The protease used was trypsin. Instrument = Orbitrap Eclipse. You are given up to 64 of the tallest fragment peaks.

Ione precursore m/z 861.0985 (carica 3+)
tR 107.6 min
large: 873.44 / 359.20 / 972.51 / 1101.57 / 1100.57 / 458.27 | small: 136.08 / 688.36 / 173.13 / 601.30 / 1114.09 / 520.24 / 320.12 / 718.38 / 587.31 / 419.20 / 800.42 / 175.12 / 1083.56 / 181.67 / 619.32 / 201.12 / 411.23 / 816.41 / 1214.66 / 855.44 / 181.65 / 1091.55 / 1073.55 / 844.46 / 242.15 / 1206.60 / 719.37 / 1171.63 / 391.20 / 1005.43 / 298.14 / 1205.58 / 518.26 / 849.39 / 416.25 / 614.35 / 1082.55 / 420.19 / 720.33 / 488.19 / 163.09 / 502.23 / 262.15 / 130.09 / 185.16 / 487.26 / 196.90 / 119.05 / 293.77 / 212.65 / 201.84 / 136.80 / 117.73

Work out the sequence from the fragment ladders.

The precursor is at m/z 861.0985, its charge is 3+, and its neutral mass is 2580.274 Da.

y ladder, read from the C-terminal end, beginning with water plus a proton (19.018):
y1 175.12: +156.10 = R
y2 262.15: +87.03 = S
y3 359.20: +97.05 = P
y4 458.27: +99.07 = V
y5 587.31: +129.04 = E
y6 688.36: +101.05 = T
y7 816.41: +128.05 = Q
y8 873.44: +57.03 = G
y9 972.51: +99.07 = V
y10 1100.57: +128.06 = Q
Whole peptide (MH+) minus the last y ion: 1480.71 = residues left unassigned

b series from the N-terminal end, starting value H+ (1.007):
b2 201.12: +200.11 = a gap (could be L/I + S, or T + V, in either order)
b3 391.20: +190.08 = W(+3.99)
b4 520.24: +129.04 = E
b5 619.32: +99.08 = V
b6 718.38: +99.06 = V
b? 1205.58: +487.20 = residues left unassigned

Between the cleavages of b 1205.58 and y 1100.57, by the precursor mass: 276.14 = a gap (could be L/I + Y, in either order)

Partial sequence: [200.11]W[Trp->Kynurenin]EVV[487.20][276.14]QVGQTEVPSR.

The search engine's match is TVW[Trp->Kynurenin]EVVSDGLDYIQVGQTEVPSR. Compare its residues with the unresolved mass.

TV weighs 200.116, for the gap of 200.11.
SDGLD weighs 487.191, for the gap of 487.20.
YI weighs 276.147, for the gap of 276.14.
Calculated mass 2580.271 Da; observed 2580.274 Da.

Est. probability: 0.90
Ion assignments:
136.08	immonium Y
173.13	a2+
175.12	y1+
201.12	b2+
242.15	internal IQ
262.15	y2+
320.12	internal W[Trp->Kynurenin]E
359.20	y3+
391.20	b3+
419.20	internal VW[Trp->Kynurenin]E
458.27	y4+
502.23	b4-H2O+
518.26	internal VW[Trp->Kynurenin]EV
520.24	b4+
587.31	y5+
601.30	b5-H2O+
619.32	b5+
688.36	y6+
718.38	b6+
816.41	y7+
855.44	y8-H2O+
873.44	y8+
972.51	y9+
1082.55	y10-H2O+
1083.56	y10-NH3+
1100.57	y10+
1101.57	y10+ iso1
1205.58	b11+